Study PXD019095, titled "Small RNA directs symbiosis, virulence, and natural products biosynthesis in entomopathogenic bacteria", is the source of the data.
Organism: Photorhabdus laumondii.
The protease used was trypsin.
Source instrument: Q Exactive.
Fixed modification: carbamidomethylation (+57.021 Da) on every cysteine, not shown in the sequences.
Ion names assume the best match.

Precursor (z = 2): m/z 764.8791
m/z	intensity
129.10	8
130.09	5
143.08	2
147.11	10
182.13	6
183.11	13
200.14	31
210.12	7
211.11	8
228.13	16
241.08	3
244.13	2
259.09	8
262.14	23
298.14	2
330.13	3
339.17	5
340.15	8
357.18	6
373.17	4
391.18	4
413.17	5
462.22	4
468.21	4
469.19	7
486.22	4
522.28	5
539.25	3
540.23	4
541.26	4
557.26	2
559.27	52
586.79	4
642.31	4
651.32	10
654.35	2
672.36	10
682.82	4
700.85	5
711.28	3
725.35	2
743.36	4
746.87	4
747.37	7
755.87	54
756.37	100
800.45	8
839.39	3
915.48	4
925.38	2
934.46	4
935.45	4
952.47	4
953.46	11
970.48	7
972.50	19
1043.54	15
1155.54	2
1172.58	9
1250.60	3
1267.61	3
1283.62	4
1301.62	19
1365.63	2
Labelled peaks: y1+ +K at 147.11; y2+ +D at 262.14; y3+ +E at 391.18; y4+ +A at 462.22; y5+ +P at 559.27; y6+ +L at 672.36; y7+ +K at 800.45; y8+ +D at 915.48; y9+ +G at 972.50; y10+ +A at 1043.54; y10++ at 522.28; y11+ +E at 1172.58; y11++ at 586.79; y12+ +E at 1301.62; y12++ at 651.32; y13++ +V at 700.85; b2+ +QV at 228.13; b3+ +E at 357.18; b4+ +E at 486.22; b5+ +A at 557.26; b9+ at 970.48; b12+ +PAE at 1267.61; y1-H2O+ at 129.10; y1-NH3+ at 130.09; y2-H2O+ at 244.13; y3-H2O+ at 373.17; y5-H2O+ at 541.26; y6-H2O+ at 654.35; y12-H2O+ at 1283.62; y12-H2O++ at 642.31; b2-H2O+ at 210.12; b2-NH3+ at 211.11; b3-H2O+ at 339.17; b3-NH3+ at 340.15; b4-H2O+ at 468.21; b4-NH3+ at 469.19; b5-H2O+ at 539.25; b5-NH3+ at 540.23; b8-H2O+ at 839.39; b9-H2O+ at 952.47; b9-NH3+ at 953.46; b12-NH3+ at 1250.60; b13-NH3+ at 1365.63; b13-H2O++ at 682.82; a2+ at 200.14; precursor-H2O++ at 755.87; precursor-NH3++ at 756.37; int. EE-H2O at 241.08; int. EE at 259.09; int. PAE at 298.14; int. EEA at 330.13; int. PAED at 413.17
Putative peptide: QVEEAGDKLPAEDK (confidence 99%)
Elemental formula: C64H105N17O26
Theoretical neutral mass: 1527.7417 Da
Precursor mass error: +1.3 ppm
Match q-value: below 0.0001
From protein: Chaperone protein DnaK (dnaK, Q7N8Y4)
Location: 549-562
Species: Photorhabdus laumondii
Observed mass: 1527.744 Da